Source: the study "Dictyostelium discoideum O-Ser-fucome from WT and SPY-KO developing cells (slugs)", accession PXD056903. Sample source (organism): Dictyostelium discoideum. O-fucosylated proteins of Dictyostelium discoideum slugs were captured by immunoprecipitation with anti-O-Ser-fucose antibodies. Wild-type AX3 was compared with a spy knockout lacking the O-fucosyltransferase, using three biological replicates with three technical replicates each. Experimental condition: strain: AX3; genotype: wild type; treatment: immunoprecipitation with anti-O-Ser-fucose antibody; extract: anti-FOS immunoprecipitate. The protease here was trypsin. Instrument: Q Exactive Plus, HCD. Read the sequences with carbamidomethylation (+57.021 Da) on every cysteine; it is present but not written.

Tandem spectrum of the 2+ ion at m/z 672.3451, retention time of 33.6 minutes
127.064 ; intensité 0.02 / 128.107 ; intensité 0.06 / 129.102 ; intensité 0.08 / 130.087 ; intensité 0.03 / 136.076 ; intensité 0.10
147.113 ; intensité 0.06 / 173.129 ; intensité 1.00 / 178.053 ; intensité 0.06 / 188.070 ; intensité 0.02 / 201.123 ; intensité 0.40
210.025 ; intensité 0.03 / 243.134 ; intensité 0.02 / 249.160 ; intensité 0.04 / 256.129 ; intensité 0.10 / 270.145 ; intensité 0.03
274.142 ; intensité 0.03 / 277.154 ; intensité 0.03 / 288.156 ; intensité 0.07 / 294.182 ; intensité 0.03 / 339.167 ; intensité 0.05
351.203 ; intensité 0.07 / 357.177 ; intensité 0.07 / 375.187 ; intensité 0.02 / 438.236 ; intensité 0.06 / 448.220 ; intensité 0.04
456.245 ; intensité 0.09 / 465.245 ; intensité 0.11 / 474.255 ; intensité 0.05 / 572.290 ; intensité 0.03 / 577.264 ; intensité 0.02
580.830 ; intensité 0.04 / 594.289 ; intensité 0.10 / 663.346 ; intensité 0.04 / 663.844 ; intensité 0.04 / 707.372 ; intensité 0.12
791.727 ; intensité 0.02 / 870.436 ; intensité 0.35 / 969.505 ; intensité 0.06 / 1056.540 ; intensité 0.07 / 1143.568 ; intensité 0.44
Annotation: y1 +K = 147.113 | y2 +F = 294.182 | y3 +G = 351.203 | y4 +N = 465.245 | y5 +E = 594.289 | y6 +L = 707.372 | y7 +Y = 870.436 | y8 +V = 969.505 | y9 +S = 1056.540 | y10 +S = 1143.568 | y10(2+) = 572.290 | b2 +TV = 201.123 | b3 +S = 288.156 | b4 +S = 375.187 | b5 +V = 474.255 | y1-18 = 129.102 | y1-17 = 130.087 | y2-17 = 277.154 | y4-17 = 448.220 | y5-17 = 577.264 | b3-18 = 270.145 | b4-18 = 357.177 | b5-18 = 456.245 | a2 = 173.129 | precursor-18(2+) = 663.346 | internal LE = 243.134 | internal VSS-18 = 256.129 | internal VSS = 274.142 | immonium Y = 136.076 | precursor-18(2+) 13C = 663.844
First choice: TVSSVYLENGFK
Est. probability: 0.99
Mods: none
Mass error: -0.9 ppm
Cleavages seen: 10 of 11
Taxon: Dictyostelium discoideum
Order taken from the database: T1-V2